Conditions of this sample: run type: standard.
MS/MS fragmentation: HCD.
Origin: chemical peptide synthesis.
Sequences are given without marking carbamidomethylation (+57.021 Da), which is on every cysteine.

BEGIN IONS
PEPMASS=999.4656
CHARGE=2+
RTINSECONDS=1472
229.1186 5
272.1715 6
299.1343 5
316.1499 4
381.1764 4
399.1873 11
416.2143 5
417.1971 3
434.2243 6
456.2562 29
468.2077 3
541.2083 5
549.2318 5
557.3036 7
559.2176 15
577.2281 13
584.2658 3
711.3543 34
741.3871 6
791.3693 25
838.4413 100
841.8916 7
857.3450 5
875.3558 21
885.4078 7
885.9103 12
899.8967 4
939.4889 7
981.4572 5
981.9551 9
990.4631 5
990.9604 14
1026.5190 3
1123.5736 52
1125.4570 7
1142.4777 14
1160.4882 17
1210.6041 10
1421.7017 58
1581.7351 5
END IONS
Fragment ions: 272.1715: y2, 456.2562: y4, 557.3036: y5, 741.3871: y7, 838.4413: y8, 939.4889: y9, 1026.5190: y10, 1123.5736: y11, 1210.6041: y12, 1421.7017: y14, 711.3543: y14^2, 1581.7351: y15, 791.3693: y15^2, 841.8916: y16^2, 885.4078: y17^2, 229.1186: b2, 316.1499: b3, 417.1971: b4, 577.2281: b5, 875.3558: b8, 1160.4882: b11, 399.1873: b4-H2O, 559.2176: b5-H2O, 857.3450: b8-H2O, 1142.4777: b11-H2O, 549.2318: a5, 990.4631: precursor-H2O^2, 990.9604: precursor-NH3^2, 299.1343: PNS internal, 584.2658: PNSPST internal, 885.9103: y17^2 isotope
Peptide candidates:
1. DISTCPNSPSTPPSTPSPR (0.99)
Modifications: only the fixed ones
Formula: C82H132N24O32S
Theoretical neutral mass: 1996.9160 Da
Precursor error: +0.3 ppm
Matched intensity: 91%
Bond coverage: 13 of 18
Neutral mass: 1996.917 Da
Stretches of unproven order: D1-I2, P6-N7, P13-S14, P16-S17, P18-R19